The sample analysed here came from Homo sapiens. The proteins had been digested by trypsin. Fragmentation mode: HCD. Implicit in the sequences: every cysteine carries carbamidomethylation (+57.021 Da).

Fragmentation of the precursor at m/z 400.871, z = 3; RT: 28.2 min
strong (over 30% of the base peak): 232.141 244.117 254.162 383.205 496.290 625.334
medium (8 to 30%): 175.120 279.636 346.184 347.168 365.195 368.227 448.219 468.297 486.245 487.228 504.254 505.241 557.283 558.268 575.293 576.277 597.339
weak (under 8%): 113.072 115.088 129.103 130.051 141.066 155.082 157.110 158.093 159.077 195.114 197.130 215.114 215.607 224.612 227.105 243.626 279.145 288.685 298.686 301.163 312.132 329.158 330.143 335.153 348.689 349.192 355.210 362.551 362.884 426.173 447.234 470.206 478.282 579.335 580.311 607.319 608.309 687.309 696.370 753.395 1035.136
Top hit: RPELEAGTN[Deamidated]GR
Probability correct: 90%
Modifications: deamidation on N9
Calculated monoisotopic mass: 1199.5895 Da
Intensity explained: 81%
Backbone bonds with an ion: 9 of 10
Protein: Ephrin-B2 (EFNB2, P52799)
Taxon: Homo sapiens
Observed mass: 1199.591 Da
What each peak is: 175.120: y1, 232.141: y2, 347.168: y3, 448.219: y4, 224.612: y4(2+), 505.241: y5, 576.277: y6, 254.162: b2, 383.205: b3, 496.290: b4, 625.334: b5, 696.370: b6, 348.689: b6(2+), 753.395: b7, 157.110: y1-18, 158.093: y1-17, 215.114: y2-17, 329.158: y3-18, 330.143: y3-17, 215.607: y4-18(2+), 487.228: y5-18, 244.117: y5-18(2+), 558.268: y6-18, 279.636: y6-18(2+), 687.309: y7-18, 365.195: b3-18, 478.282: b4-18, 607.319: b5-18, 608.309: b5-17, 355.210: a3, 468.297: a4, 597.339: a5, 141.066: GT-18 internal, 159.077: GT internal, 227.105: PE internal